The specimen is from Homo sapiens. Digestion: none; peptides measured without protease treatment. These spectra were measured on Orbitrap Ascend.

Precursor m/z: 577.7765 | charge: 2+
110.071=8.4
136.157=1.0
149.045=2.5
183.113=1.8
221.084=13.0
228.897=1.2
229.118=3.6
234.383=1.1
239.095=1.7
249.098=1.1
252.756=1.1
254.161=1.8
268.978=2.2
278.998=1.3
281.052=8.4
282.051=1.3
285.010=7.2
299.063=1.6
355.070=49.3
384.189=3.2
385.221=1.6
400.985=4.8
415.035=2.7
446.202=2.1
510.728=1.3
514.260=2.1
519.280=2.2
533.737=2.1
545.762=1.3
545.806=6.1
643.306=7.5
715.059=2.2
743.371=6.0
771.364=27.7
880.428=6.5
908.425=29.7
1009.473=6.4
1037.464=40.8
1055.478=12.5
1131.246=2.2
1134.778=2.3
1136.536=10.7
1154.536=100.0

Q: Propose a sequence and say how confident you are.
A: REVEEQHEV (99%)

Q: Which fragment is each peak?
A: [(384.19, "y3"), (385.22, "b3"), (514.26, "b4"), (643.31, "b5"), (771.36, "b6"), (908.43, "b7"), (1037.46, "b8"), (229.12, "y2-H2O"), (446.20, "b7-NH3^2"), (510.73, "b8-NH3^2"), (743.37, "a6"), (880.43, "a7"), (1009.47, "a8"), (110.07, "immonium H")]